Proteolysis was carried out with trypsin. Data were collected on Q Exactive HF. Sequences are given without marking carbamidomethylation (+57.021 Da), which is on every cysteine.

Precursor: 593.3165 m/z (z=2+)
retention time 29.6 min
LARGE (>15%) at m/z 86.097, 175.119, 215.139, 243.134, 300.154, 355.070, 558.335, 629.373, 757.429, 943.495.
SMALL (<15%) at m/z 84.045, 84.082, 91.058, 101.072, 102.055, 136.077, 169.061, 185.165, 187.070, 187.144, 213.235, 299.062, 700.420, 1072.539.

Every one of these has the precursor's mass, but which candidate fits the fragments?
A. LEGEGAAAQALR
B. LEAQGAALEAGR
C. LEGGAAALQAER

The peptide is LEGEGAAAQALR (A). Ion matches (b and y): 8 for A, 4 for B and 5 for C.

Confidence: 99%
Matched peaks:
175.119 → y1
558.335 → y5
629.373 → y6
757.429 → y8
943.495 → y10
1072.539 → y11
243.134 → b2
300.154 → b3
215.139 → a2
169.061 → EG-H2O internal
187.070 → EG internal
84.045 → E-H2O immonium
86.097 → L/I immonium
101.072 → Q immonium
102.055 → E immonium